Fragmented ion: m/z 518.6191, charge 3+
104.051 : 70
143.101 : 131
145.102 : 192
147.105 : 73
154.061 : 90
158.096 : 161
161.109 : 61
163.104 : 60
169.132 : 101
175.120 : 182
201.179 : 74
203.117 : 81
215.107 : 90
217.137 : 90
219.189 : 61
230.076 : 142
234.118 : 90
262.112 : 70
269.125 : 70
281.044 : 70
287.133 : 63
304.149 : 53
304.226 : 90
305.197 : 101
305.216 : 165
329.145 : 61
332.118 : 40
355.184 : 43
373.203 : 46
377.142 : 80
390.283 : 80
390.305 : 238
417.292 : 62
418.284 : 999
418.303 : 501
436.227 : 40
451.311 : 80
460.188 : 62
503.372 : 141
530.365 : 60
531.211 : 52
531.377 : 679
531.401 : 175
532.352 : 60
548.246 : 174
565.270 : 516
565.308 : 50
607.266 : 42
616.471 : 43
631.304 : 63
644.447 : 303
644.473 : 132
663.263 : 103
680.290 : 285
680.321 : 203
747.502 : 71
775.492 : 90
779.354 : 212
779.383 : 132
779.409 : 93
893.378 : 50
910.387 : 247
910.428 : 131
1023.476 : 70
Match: (itraq8)-LLLMVDNFER [high, 99%]
Modified residues: an iTRAQ 8-plex tag on the N-terminus
Elemental formula: C63[13C]7H116N17[15N]O19S
Error: -15.1 ppm
Matched intensity: 50%
Order not fixed by the main ion series: N7-F8
Ion assignments: 175.120 -> y1 +R, 304.149 -> y2 +E, 565.270 -> y4 +NF, 680.290 -> y5 +D, 779.354 -> y6 +V, 910.428 -> y7 +M, 1023.476 -> y8 +L, 418.303 -> b1 +(itraq8)-L, 531.377 -> b2 +L, 644.473 -> b3 +L, 775.492 -> b4 +M, 158.096 -> y1-NH3, 287.133 -> y2-NH3, 548.246 -> y4-NH3, 663.263 -> y5-NH3, 893.378 -> y7-NH3, 390.305 -> a1, 503.372 -> a2, 616.471 -> a3, 747.502 -> a4, 230.076 -> internal DN, 329.145 -> internal VDN, 377.142 -> internal DNF, 460.188 -> internal MVDN, 104.051 -> Imm-M, 305.216 -> cleaved tag

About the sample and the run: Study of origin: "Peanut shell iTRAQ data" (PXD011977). Origin (species): Arachis hypogaea. Sample conditions: run type: fraction series; material: shell; extract: high-pH reversed-phase peptide fraction; itraq channels: mixed treatment conditions. Enzyme: trypsin. Tandem mass spectra were obtained on TripleTOF 5600.